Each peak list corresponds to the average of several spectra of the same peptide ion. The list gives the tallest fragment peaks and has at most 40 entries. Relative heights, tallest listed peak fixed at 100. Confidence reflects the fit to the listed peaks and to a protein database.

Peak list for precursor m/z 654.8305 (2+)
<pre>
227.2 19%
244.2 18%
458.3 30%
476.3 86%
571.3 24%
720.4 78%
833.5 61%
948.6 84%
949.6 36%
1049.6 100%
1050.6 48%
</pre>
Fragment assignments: y4 at 476.3 | y6 +LM at 720.4 | y8 +DL at 948.6 | y9 +T at 1049.6 | y2-H2O at 244.2 | b6-H2O at 571.3 | b5-H2O or y4-H2O at 458.3 | y7 or b8 at 833.5 | y8 M+1 at 949.6 | y9 M+1 at 1050.6
Rank 1: AGMTDLLMLTDK
Assignment confidence: 0.90
Competing matches: nothing close
Modifications: none | Elemental formula: C55H97N13O19S2 | Calculated mass: 1307.6465 Da | Intensity explained: 97%

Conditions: The sample derives from Zea mays. Peptides were fragmented with HCD. Low-resolution MS/MS; allow 0.5 m/z on fragment masses.